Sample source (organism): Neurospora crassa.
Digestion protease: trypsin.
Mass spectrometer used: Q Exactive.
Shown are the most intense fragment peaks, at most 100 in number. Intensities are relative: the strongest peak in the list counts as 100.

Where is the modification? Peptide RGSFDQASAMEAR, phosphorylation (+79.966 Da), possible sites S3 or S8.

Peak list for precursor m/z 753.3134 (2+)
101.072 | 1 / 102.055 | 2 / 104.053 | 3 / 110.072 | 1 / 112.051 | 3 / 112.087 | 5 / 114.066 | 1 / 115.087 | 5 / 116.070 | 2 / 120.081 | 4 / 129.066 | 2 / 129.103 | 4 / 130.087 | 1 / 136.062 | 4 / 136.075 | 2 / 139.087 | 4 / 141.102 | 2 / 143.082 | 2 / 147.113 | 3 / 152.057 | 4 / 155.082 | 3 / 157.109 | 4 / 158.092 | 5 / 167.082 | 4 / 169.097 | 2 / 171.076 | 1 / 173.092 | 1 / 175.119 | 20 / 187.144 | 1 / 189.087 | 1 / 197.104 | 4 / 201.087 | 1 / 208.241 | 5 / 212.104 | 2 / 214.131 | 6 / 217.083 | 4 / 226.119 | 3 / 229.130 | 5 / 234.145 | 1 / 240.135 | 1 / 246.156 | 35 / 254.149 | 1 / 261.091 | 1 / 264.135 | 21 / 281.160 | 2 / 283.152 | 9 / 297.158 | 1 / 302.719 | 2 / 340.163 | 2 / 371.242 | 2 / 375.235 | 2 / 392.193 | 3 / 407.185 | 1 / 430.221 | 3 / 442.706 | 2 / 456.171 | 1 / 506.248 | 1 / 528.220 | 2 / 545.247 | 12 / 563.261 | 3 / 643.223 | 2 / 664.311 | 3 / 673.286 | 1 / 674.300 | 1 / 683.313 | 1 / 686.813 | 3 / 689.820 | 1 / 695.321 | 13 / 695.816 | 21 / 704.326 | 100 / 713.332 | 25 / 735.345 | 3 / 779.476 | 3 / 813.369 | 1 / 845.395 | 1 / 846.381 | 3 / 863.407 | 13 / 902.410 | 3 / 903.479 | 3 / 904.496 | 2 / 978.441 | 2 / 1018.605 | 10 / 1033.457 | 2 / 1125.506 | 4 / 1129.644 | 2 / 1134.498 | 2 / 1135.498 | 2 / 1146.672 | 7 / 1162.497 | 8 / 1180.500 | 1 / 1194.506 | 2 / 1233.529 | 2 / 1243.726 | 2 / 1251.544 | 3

The site that agrees with y7 at 735.345, y8 at 863.407 and y10 at 1125.506 is S3 and not S8. It is on S3, making the peptide RGS[Phospho]FDQASAMEAR.

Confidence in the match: 99%
Annotation: 704.33 p-H3PO4(2+), 246.16 y2, 175.12 y1, 863.41 y8, 545.25 b5-H3PO4, 283.15 b3-H3PO4, 1162.50 b11-H3PO4, 214.13 b2, 158.09 y1-NH3, 112.09 imm R-NH3, 229.13 y2-NH3, 197.10 b2-NH3, 120.08 imm F, 157.11 y1-H2O, 1125.51 y10, 104.05 imm M, 902.41 b9-H3PO4, 846.38 y8-NH3, 735.35 y7, 664.31 y6, 1251.54 y12-H3PO4, 563.26 y10(2+), 430.22 b4-H3PO4, 1033.46 b10-H3PO4, 102.06 imm E, 1194.51 y11-H3PO4, 978.44 y9, 1233.53 b12-H3PO4, 643.22 b5, 845.40 y8-H2O, 261.09 int ME, 101.07 imm Q, 506.25 y4, 201.09 int EA, 173.09 int EA-CO, 456.17 b8-H2O(2+)